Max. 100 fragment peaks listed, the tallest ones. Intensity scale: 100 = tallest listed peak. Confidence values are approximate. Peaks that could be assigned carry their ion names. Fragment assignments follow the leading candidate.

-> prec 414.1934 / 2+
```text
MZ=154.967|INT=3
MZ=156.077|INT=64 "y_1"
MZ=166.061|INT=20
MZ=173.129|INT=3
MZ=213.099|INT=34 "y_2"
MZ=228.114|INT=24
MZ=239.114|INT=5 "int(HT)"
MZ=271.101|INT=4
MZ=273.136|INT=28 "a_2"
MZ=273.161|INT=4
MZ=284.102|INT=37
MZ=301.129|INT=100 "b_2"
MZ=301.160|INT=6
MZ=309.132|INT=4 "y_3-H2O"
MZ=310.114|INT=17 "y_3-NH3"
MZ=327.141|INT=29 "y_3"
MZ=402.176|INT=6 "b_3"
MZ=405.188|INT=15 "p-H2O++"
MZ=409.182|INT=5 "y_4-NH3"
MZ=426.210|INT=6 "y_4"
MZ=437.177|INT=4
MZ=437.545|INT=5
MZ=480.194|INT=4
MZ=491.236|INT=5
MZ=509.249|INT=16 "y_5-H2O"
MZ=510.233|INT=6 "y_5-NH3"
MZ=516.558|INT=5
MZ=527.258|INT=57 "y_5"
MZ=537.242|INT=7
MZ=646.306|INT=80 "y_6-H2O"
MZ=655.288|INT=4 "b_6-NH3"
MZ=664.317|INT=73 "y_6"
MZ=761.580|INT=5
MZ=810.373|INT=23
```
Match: YHTVNGH (0.99)
PTMs: none
Molecular formula: C36H50N12O11
Calculated mass: 826.3722 Da
Explained intensity: 77%
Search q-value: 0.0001
Neutral mass: 826.372 Da
Cleavage: one end was not made by the enzyme
Order taken from the database: none

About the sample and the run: Taxonomy: Homo sapiens. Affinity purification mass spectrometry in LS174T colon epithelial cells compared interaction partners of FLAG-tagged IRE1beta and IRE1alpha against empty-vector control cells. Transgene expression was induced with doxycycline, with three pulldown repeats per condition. Experimental condition: strain: LS174T; material: colon epithelial cell line. Proteolytic enzyme: trypsin. Instrument: Q Exactive. The software merged each recognised isotope cluster into one peak at charge 1.